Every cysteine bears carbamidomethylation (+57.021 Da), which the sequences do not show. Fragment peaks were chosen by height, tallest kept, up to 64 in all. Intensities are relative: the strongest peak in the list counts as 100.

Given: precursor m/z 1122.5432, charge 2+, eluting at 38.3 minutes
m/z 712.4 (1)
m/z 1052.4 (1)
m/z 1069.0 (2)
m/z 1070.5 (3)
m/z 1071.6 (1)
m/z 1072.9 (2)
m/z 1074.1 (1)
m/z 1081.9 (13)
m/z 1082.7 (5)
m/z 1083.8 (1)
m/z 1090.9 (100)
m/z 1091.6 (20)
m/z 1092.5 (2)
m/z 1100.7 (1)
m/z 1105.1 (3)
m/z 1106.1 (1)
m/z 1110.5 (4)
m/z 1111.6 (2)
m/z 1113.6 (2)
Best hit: LTGVFGHPVSDRENSM[+15.9949]TAGPR 60%
Labelled peaks:
ion	m/z
b11	1110.5
b11 13C	1111.6

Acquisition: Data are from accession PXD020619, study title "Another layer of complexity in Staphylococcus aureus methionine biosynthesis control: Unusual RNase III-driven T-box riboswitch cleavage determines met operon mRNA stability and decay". Sample species: Staphylococcus aureus subsp. aureus str. Newman. Sample details: strain: Newman; material: cells; medium: chemically defined medium without methionine; treatment: methionine addition after methionine deprivation; dose: 10 mM methionine; time: 60 min after methionine addition; method: Orbitrap Elite, label-free. The peptides result from digestion with trypsin. Peptide fragmentation: CID. The fragment scans are low resolution (about ±0.5 m/z).